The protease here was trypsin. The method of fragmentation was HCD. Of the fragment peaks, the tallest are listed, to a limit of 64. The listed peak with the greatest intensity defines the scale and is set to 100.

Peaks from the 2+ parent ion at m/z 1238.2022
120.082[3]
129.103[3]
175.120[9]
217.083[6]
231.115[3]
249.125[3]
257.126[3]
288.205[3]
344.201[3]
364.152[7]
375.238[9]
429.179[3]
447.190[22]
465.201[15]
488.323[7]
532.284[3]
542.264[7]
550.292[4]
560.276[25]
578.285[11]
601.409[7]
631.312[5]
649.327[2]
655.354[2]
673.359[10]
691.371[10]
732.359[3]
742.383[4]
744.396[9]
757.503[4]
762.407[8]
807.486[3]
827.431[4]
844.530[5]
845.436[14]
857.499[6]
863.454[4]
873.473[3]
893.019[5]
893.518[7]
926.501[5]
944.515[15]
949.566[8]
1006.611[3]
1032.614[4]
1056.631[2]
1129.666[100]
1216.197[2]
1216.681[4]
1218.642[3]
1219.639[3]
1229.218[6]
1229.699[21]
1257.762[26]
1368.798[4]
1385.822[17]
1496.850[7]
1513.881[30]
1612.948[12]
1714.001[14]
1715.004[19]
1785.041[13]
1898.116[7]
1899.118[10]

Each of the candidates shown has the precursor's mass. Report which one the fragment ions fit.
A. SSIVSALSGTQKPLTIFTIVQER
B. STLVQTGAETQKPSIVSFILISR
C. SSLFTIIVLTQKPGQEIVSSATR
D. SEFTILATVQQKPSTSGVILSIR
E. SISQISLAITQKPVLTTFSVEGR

Best fit: D
Ion matches (b and y): 1 for A, 4 for B, 1 for C, 28 for D and 1 for E.

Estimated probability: 99%
Fragment matches: y1 = 175.120 | y2 = 288.205 | y3 = 375.238 | y4 = 488.323 | y5 = 601.409 | y7 = 757.503 | y8 = 844.530 | y10 = 1032.614 | y11 = 1129.666 | y12 = 1257.762 | y13 = 1385.822 | y14 = 1513.881 | y15 = 1612.948 | y16 = 1714.001 | y16^2+ = 857.499 | y17 = 1785.041 | y17^2+ = 893.019 | y18 = 1898.116 | y18^2+ = 949.566 | y20^2+ = 1056.631 | b2 = 217.083 | b3 = 364.152 | b4 = 465.201 | b5 = 578.285 | b6 = 691.371 | b7 = 762.407 | b8 = 863.454 | b11 = 1218.642 | y13-NH3 = 1368.798 | y14-NH3 = 1496.850 | b4-H2O = 447.190 | b5-H2O = 560.276 | b6-H2O = 673.359 | b7-H2O = 744.396 | b9-H2O = 944.515 | a5 = 550.292 | precursor-NH3^2+ = 1229.699 | int. FT-H2O = 231.115 | int. FT = 249.125 | int. QQ = 257.126 | imm. F = 120.082 | y17^2+ iso1 = 893.518 | b11 iso1 = 1219.639 | y16 iso1 = 1715.004 | y18 iso1 = 1899.118